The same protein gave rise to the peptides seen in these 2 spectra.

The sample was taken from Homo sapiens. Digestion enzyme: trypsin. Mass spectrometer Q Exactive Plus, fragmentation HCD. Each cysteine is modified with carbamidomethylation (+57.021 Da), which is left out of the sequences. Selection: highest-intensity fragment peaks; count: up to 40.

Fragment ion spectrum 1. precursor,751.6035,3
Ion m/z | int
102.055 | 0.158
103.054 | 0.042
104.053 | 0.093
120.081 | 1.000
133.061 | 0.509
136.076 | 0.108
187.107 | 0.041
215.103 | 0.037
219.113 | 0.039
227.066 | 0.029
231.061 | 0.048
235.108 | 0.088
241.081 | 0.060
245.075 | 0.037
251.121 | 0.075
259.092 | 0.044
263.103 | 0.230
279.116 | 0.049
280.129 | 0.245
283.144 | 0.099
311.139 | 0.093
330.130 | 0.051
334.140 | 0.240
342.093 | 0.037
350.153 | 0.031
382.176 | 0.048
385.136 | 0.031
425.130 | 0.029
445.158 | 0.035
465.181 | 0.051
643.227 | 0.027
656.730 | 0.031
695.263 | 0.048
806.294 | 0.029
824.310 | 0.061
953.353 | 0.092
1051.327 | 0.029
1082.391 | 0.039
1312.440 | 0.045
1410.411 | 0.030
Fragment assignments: 133.06 y1, 280.13 y2, 311.14 b2, 382.18 b3, 1051.33 b8, 263.10 y2-NH3, 465.18 y4-NH3, 695.26 b6-H3PO4, 824.31 b7-H3PO4, 953.35 b8-H3PO4, 1082.39 b9-H3PO4, 1312.44 b11-H3PO4, 283.14 a2, 187.11 int DV-CO, 215.10 int DV, 219.11 int FA, 227.07 int DE-H2O, 231.06 int DD, 241.08 int EE-H2O, 245.08 int DE, 251.12 int MF-CO, 259.09 int EE, 279.12 int MF, 330.13 int DDV, 334.14 int DFA, 350.15 int FAM, 445.16 int DDVD, 102.06 immonium E, 104.05 immonium M, 120.08 immonium F, 136.08 immonium Y
Putative peptide: YFAES[Phospho]DEEEDDVDFAMFN, secure

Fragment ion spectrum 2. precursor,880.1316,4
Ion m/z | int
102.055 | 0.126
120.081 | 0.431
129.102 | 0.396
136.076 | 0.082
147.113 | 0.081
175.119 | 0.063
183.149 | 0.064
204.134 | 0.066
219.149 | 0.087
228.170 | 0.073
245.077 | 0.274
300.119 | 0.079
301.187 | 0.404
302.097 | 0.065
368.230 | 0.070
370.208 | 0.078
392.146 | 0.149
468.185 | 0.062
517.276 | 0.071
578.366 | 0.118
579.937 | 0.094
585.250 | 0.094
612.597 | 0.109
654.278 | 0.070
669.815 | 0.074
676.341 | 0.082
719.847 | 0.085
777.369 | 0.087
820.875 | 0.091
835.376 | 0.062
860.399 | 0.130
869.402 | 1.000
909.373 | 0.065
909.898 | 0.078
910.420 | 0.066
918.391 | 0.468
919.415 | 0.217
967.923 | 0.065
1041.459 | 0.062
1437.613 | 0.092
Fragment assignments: 147.11 y1, 204.13 y2, 301.19 y3, 468.19 y4, 918.39 y16++, 612.60 y16+++, 967.92 y17++, 1041.46 y18++, 228.17 b2, 676.34 b6, 654.28 b12++, 129.10 y1-H2O, 370.21 y4-H3PO4, 517.28 y5-H3PO4, 719.85 y13-H3PO4++, 820.88 y15-H3PO4++, 869.40 y16-H3PO4++, 368.23 b4-H3PO4, 578.37 b6-H3PO4, 669.82 b13-H3PO4++, 245.08 int ED, 300.12 int PSD, 302.10 int DGE, 392.15 int DEF, 585.25 int PSDGLD, 102.06 immonium E, 120.08 immonium F, 136.08 immonium Y
Putative peptide: VKAS[Phospho]PITNDGEDEFVPSDGLDKDEYTFS[Phospho]PGK, secure

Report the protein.
DNA topoisomerase 2-beta (TOP2B, Q02880).